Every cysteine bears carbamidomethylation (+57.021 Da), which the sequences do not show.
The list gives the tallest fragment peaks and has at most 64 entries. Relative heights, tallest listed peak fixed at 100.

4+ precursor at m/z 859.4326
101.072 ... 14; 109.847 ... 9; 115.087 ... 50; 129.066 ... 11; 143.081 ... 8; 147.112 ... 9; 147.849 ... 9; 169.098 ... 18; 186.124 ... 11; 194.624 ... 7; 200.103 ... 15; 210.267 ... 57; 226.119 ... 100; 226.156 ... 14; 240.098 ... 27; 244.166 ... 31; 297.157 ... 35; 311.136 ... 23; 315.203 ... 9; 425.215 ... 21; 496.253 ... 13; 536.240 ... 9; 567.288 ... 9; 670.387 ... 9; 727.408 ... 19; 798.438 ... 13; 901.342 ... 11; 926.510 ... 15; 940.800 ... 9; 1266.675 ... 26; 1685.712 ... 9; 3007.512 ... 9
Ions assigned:
101.07	imm Q
147.11	y(1)
200.10	AGA internal
226.16	y(2)-H2O
240.10	b(2)
244.17	y(2)
297.16	QAP internal
311.14	b(3)
315.20	y(3)
425.22	QAPQ internal
496.25	PAQQA internal
536.24	b(5)
567.29	PAQQAA internal
670.39	y(8)
727.41	y(9)
798.44	y(10)
926.51	y(12)
1266.68	y(16)
Matches:
#1 [Gln->pyro-Glu]-QQAPQPTSPTQQAQQPAQQAAPATAGAAGAAAAAAPK 90%
Modified residues: cyclisation to pyroglutamate on the N-terminus | Elemental formula: C145H232N46O51 | Monoisotopic mass: 3433.6975 Da | Precursor error: +1.1 ppm | Bond coverage: 11 of 36 | Precursor neutral mass: 3433.701 Da | Stretches of unproven order: Q1-Q2, P4-Q5, P6-A21, P22-A25, G26-A27

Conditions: Organism: Cupriavidus necator H16. Sample conditions: strain: Re2058/pCB113 (derived from H16); material: promoter pull-down eluate from crude protein extract; medium: mineral salts medium with canola oil and urea; treatment: promoter DNA pull-down. The enzyme used for digestion was trypsin. The peptides were measured on Q Exactive HF. The peak lists were processed by MaxQuant, which moves fragments of known charge to their 1+ m/z.